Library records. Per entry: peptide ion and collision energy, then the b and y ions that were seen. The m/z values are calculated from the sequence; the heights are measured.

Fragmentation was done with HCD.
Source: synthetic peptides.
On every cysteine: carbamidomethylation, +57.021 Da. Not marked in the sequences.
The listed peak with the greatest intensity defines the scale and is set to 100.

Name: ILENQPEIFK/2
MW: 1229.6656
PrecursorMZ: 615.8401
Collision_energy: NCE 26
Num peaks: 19
147.113 8 y1
227.175 58 b2
294.181 18 y2
356.218 10 b3
407.265 6 y3
438.235 2 y7++
470.261 5 b4
502.756 5 y8++
536.308 2 y4
559.298 19 y9++
598.320 9 b5
633.361 59 y5
761.419 9 y6
824.415 2 b7
875.462 39 y7
937.499 3 b8
1004.505 100 y8
1084.567 1 b9
1117.589 20 y9

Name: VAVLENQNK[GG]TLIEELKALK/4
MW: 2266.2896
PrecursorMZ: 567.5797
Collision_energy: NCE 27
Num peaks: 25
147.113 14 y1
171.113 77 b2
260.197 6 y2
270.181 21 b3
331.234 4 y3
415.753 7 y7++
459.329 6 y4
472.295 9 y8++
505.303 4 y12+++
572.413 5 y5
579.361 14 y10++
586.004 15 y14+++
629.018 26 y15+++
666.713 100 y16+++
699.735 85 y17+++
701.456 9 y6
723.414 52 y18+++
757.451 14 y12++
821.480 5 y13++
830.498 35 y7
878.502 44 y14++
943.023 55 y15++
999.565 26 y16++
1056.666 8 y9
1157.714 4 y10

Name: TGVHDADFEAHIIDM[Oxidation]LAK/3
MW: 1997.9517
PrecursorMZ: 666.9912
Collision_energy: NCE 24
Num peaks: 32
147.113 23 y1
159.076 4 b2
218.150 10 y2
258.145 7 b3
395.204 17 b4
478.269 14 y4
478.765 23 y8++
486.707 7 b9++
510.231 12 b5
514.284 37 y9++
581.268 100 b6
590.755 71 b11++
593.296 16 y5
647.297 36 b12++
652.339 40 y11++
696.295 27 b7
703.839 6 b13++
706.380 46 y6
709.853 4 y12++
745.371 13 y13++
761.352 41 b14++
802.885 43 y14++
819.464 33 y7
834.870 25 b15++
843.363 4 b8
871.414 37 y15++
891.412 13 b16++
926.930 8 b17++
956.523 7 y8
972.406 23 b9
1027.560 5 y9
1043.443 30 b10

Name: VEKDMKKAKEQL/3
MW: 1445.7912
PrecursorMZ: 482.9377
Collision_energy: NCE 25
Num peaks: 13
132.102 4 y1
229.118 22 b2
358.719 12 y6++
430.239 10 b7++
472.240 43 b4
488.286 70 y8++
545.800 9 y9++
588.335 17 y5
609.847 100 y10++
658.356 12 b11++
674.369 71 y11++
716.430 14 y6
731.376 7 b6

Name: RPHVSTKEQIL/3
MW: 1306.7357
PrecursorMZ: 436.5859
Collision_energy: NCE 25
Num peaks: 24
132.102 43 y1
196.114 15 b3++
245.186 11 y2
245.648 24 b4++
254.161 100 b2
289.164 13 b5++
339.688 2 b6++
391.220 75 b3
403.735 4 b7++
468.257 9 b8++
490.288 11 b4
502.287 2 y4
527.798 50 y9++
532.286 62 b9++
576.325 1 y10++
577.320 3 b5
588.828 65 b10++
630.382 3 y5
678.368 6 b6
731.430 10 y6
806.463 2 b7
818.462 34 y7
917.530 4 y8
935.506 2 b8